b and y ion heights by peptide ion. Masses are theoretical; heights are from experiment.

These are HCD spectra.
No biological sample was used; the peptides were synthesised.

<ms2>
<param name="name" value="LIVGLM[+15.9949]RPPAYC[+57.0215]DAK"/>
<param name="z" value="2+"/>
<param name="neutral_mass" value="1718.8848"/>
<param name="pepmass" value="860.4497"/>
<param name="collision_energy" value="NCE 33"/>
<mzs>227.175 147.113 218.150 333.177 383.265 799.486 1227.692</mzs>
<intensities>100 72 60 29 22 13 13</intensities>
<annotation>"b2+" "y1+" "y2+" "y3+" "b4+" "b7+" "b11+"</annotation>
</ms2>

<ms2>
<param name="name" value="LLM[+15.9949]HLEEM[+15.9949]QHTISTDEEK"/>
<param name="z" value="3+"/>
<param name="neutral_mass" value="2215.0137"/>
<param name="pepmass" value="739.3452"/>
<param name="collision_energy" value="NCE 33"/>
<mzs>922.436 821.389 227.175 708.305 147.113 276.155 921.912 853.383 1059.495 405.198 796.841 906.419 374.211 530.251 624.354 621.273 1035.461 698.323 647.800 1187.554 995.430 882.439 1157.533 970.940 511.270 753.396 594.281 441.723 732.320 520.225</mzs>
<intensities>100 85 69 67 62 45 39 37 29 27 22 21 20 18 16 15 15 15 14 13 13 13 12 12 11 10 10 8 7 6</intensities>
<annotation>"y8+" "y7+" "b2+" "y6+" "y1+" "y2+" "y15++" "y14++" "y9+" "y3+" "y13++" "b15++" "b3+" "y9++" "b5+" "y5+" "b17++" "b11++" "b10++" "y10+" "y16++" "b7+" "b9+" "b16++" "b4+" "b6+" "y10++" "b7++" "y12++" "y4+"</annotation>
</ms2>

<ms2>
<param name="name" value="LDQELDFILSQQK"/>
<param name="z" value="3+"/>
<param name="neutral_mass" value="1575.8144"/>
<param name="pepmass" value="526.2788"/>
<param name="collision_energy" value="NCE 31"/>
<mzs>603.346 490.262 486.219 716.430 861.399 714.330 275.171 229.118 357.177 147.113 403.230 302.177 863.499 599.304 974.483 546.308 432.253 1091.609 245.635 1087.567 138.089 978.525 358.719</mzs>
<intensities>100 79 22 19 18 17 15 9 9 8 8 7 6 5 4 1 1 1 1 1 1 1 1</intensities>
<annotation>"y5+" "y4+" "b4+" "y6+" "b7+" "b6+" "y2+" "b2+" "b3+" "y1+" "y3+" "y5++" "y7+" "b5+" "b8+" "y9++" "y7++" "y9+" "y4++" "b9+" "y2++" "y8+" "y6++"</annotation>
</ms2>